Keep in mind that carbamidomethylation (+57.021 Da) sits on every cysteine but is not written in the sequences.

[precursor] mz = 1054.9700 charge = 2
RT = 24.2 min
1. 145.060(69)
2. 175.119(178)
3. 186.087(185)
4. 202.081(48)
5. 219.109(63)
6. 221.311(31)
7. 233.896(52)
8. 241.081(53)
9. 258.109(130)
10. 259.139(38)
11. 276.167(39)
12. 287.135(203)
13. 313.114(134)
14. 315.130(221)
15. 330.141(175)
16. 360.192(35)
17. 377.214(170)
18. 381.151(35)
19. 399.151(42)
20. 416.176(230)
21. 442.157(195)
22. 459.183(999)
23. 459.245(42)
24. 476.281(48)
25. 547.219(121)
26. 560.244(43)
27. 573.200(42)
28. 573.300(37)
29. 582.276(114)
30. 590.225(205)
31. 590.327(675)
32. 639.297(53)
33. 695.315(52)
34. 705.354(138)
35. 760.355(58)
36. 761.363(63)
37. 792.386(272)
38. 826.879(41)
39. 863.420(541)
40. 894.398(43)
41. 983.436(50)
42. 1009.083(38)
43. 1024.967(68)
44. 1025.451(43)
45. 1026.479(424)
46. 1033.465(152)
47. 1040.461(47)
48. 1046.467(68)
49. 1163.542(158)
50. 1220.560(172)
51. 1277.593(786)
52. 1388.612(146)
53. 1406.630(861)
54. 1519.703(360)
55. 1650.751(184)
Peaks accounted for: 145.060: b1, 175.119: y1, 186.087: internal GQ, 202.081: b2, 258.109: internal QE, 259.139: y2-17, 276.167: y2, 313.114: b3-17, 315.130: internal GQE, 330.141: b3, 360.192: y3-17, 377.214: y3, 381.151: internal EGGH, 416.176: internal SDNV, 442.157: b4-17, 459.183: b4, 476.281: y4, 573.200: b5-17, 573.300: y5-17, 582.276: y10^2, 590.225: b5, 590.327: y5, 639.297: y12^2, 695.315: y13-17^2, 705.354: y6, 760.355: y14^2, 792.386: y7, 863.420: y8, 1026.479: y9, 1046.467: precursor-17^2, 1163.542: y10, 1220.560: y11, 1277.593: y12, 1388.612: y13-18, 1406.630: y13, 1519.703: y14, 1650.751: y15
Proposed sequence: [+43.0058]-TGQEMIEGGHYASDNVTTR
Posterior probability: 99%
Modified residues: carbamylation on the N-terminus
Monoisotopic mass: 2107.9229 Da
Bonds covered: 18 of 18
Order not shown by the fragments: none

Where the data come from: Sampled organism(s): Homo sapiens. The sample: material: lung tissue; clinical group: adjacent non-tumor lung; method: label-free LC-MS/MS, Q Exactive, basic reversed-phase fractionation; fraction: bRPLC fraction 03. The enzyme used for digestion was trypsin. The data were collected using HCD fragmentation.